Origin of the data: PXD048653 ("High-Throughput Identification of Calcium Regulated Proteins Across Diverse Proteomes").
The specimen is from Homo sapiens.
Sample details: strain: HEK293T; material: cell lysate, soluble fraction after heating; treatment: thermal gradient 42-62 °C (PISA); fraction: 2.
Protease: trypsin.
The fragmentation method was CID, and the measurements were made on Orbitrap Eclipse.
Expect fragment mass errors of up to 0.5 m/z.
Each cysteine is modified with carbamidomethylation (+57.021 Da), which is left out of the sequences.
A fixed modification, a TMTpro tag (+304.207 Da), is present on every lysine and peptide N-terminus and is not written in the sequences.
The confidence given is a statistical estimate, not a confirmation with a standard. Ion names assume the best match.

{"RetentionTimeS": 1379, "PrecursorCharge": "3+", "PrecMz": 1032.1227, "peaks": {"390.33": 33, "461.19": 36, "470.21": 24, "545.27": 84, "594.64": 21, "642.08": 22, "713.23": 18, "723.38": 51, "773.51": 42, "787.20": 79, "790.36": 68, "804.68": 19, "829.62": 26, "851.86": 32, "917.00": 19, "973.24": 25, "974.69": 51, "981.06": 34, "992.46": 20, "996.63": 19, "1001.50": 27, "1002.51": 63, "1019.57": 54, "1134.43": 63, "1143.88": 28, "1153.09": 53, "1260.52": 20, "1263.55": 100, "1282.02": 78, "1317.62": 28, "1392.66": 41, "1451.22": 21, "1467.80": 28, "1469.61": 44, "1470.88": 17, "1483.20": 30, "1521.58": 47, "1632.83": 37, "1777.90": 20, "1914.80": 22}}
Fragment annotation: {"y4": 390.33, "y5 +A": 461.19, "y8 +EEA": 790.36, "y10 +ND": 1019.57, "y11 +D": 1134.43, "y12 +E": 1263.55, "y13 +E": 1392.66, "y14 +E": 1521.58, "y16 +QQ": 1777.90, "y24++": 1260.52, "b8": 974.69, "b9++ +D": 545.27, "b10++ +V": 594.64, "b12++ +EQ": 723.38, "b13++ +Q": 787.20, "b14++ +E": 851.86, "b16++ +EE": 981.06, "b19++ +DND": 1153.09, "b21++ +EE": 1282.02, "y10-H2O": 1001.50, "b19-H2O++": 1143.88}
Putative IDs:
1. RGGPGGGMDVEQQEEEDNDEEAAAGSR	0.99
Molecular formula: C115[13C]7H193N37[15N]2O53S | Theoretical neutral mass: 3093.3502 Da | Mass error: -1.3 ppm | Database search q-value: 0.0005 | Measured neutral mass: 3093.346 Da